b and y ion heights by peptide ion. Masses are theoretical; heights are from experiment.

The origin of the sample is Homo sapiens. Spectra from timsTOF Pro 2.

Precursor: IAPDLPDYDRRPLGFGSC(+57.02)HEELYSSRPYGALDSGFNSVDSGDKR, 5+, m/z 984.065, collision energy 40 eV
303.214 36 y2
339.164 70 y6 2+
397.208 32 b4
418.241 5 y3
489.236 47 y9 2+
562.294 38 y5
562.770 78 y10 2+
634.797 62 y12 2+
677.321 100 y6
692.310 70 y13 2+
776.390 28 y7
863.422 37 y8
935.976 13 b17 2+
977.465 30 y9
1000.462 41 b9
1020.990 38 y19 2+
1181.555 39 y11
1189.554 41 y22 2+
1246.096 42 y23 2+
1310.617 41 y24 2+

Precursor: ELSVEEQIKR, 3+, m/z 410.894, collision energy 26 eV
243.134 4 b2
272.682 14 y4 2+
303.214 10 y2
337.203 11 y5 2+
401.725 15 y6 2+
416.298 25 y3
451.259 12 y7 2+
494.775 28 y8 2+
544.357 23 y4
673.399 54 y5
802.442 100 y6
901.510 9 y7
988.542 4 y8

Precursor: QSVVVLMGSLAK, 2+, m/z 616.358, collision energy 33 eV
216.098 10 b2
315.166 18 b3
331.234 10 y3
414.235 8 b4
418.266 16 y4
475.287 17 y5
513.303 16 b5
606.328 28 y6
719.412 48 y7
818.480 100 y8
917.549 23 y9
1016.617 34 y10
1103.649 6 y11

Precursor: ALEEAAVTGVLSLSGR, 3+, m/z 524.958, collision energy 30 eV
314.171 6 b3
316.690 11 y6 2+
319.172 10 y3
432.257 9 y4
443.214 20 b4
514.251 9 b5
519.289 100 y5
585.288 25 b6
632.373 38 y6
684.356 11 b7
731.441 13 y7
785.404 7 b8
788.462 14 y8
842.425 7 b9
889.510 15 y9
941.494 3 b10
988.579 7 y10
1059.616 4 y11
1130.653 4 y12